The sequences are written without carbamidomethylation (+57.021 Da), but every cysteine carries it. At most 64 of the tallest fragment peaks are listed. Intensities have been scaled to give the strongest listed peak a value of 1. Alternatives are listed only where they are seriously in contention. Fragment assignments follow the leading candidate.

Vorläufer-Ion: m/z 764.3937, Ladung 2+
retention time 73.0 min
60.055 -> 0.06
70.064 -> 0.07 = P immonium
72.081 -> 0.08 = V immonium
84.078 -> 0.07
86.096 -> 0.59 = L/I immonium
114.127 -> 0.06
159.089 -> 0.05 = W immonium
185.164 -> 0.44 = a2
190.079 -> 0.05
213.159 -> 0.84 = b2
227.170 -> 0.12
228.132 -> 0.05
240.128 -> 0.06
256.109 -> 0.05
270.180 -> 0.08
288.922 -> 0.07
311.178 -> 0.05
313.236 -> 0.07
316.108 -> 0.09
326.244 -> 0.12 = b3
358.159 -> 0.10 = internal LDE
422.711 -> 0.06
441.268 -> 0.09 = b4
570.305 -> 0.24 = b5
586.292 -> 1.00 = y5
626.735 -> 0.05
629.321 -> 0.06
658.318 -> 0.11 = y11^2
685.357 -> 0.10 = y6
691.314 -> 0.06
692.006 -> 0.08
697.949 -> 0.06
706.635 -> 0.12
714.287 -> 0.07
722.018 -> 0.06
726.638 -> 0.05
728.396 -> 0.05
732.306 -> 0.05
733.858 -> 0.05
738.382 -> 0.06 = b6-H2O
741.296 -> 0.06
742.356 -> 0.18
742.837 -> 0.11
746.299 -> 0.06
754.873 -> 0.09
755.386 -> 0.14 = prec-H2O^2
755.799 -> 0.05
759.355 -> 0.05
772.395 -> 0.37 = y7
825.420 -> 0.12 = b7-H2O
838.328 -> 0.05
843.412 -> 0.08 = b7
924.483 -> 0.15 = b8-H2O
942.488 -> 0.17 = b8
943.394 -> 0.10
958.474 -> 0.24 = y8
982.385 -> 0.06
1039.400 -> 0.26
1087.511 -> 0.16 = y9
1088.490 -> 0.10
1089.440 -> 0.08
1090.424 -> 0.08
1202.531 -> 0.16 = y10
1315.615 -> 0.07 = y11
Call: VLLDEWSVPEANR, almost certain, 99%
Mods: none; Elemental formula: C68H106N18O22; Monoisotopic mass: 1526.7729 Da; Precursor mass error: -0.0 ppm; Matched intensity: 65%; Cleavages seen: 7 of 12

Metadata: Sample species: Haloferax mediterranei ATCC 33500. Experimental condition: strain: R-4 (ATCC 33500); material: membrane fraction (detergent micelles); genotype: wild type; treatment: anaerobic with 50 mM nitrate (denitrifying); time: 6 days anaerobic incubation; medium: 20% salt water with 0.5% yeast extract; extract: Triton X-100 solubilised membrane proteins; method: reversed-phase peptide LC, positive ESI QTOF, Auto MS/MS. The protease used was trypsin. Peptides were fragmented with CID.